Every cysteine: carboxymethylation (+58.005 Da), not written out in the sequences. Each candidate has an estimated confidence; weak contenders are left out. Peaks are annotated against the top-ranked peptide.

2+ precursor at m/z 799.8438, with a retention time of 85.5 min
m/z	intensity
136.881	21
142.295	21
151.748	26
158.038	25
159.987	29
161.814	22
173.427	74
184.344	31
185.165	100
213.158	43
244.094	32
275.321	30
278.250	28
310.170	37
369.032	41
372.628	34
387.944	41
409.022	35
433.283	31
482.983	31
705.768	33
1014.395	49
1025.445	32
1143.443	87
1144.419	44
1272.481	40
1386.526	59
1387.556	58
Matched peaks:
y2	310.17
y7	1014.40
y8	1143.44
y9	1272.48
y10	1386.53
b2	213.16
a2	185.17
Putative peptide: VLNEECDQNWYK (90%)
Mods: only the fixed ones
Elemental formula: C69H99N17O25S
Calculated monoisotopic mass: 1597.6719 Da
Precursor error: +0.7 ppm
Matched intensity: 37%
Protein: Growth factor receptor-bound protein 2 (Grb2, Q60631)
Protein positions: 27-38
Protein's organism: Mus musculus
Neutral mass: 1597.673 Da

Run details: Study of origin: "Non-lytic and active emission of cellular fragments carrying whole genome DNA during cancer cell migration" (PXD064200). The analysed material came from Mus musculus. Digest: trypsin. Mass spectrometer: Orbitrap Fusion.